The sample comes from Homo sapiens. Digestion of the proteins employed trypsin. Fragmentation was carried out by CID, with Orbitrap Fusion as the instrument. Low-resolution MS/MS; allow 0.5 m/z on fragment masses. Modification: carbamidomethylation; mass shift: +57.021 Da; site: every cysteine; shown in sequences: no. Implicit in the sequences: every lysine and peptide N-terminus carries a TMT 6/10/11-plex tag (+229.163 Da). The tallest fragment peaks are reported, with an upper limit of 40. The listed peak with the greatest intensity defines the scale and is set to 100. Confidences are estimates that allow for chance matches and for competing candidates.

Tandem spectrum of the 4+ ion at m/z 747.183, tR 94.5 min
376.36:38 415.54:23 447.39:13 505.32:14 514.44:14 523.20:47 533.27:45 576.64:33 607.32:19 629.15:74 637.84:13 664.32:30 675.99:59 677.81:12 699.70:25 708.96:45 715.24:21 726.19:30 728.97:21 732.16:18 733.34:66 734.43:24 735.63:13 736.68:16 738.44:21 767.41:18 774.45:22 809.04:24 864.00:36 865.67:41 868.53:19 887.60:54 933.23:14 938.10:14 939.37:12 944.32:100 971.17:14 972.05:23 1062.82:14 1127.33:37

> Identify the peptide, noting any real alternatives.
KLETNPDIKPSNVEPMEK (99%)

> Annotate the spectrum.
376.36 (y1), 415.54 (b3(2+)), 505.32 (y2), 523.20 (b5(2+)), 576.64 (b9(3+)), 629.15 (b7(2+)), 637.84 (b11(3+)), 675.99 (b12(3+)), 708.96 (b13(3+)), 733.34 (y4), 734.43 (y4+i), 809.04 (y10(2+)), 864.00 (b9(2+)), 865.67 (y11(2+)), 1062.82 (b13(2+)), 1127.33 (b14(2+))

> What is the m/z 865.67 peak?
The ion at m/z 865.67 is y11(2+), corresponding to the last 11 residues (IKPSNVEPMEK), charge 2+.

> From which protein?
Guanine nucleotide-binding protein-like 3 (GNL3, Q9BVP2), residues 91 to 108.

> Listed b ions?
b3, b5, b7, b9, b11, b12, b13 and b14.

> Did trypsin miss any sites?
Yes, 1: after K1.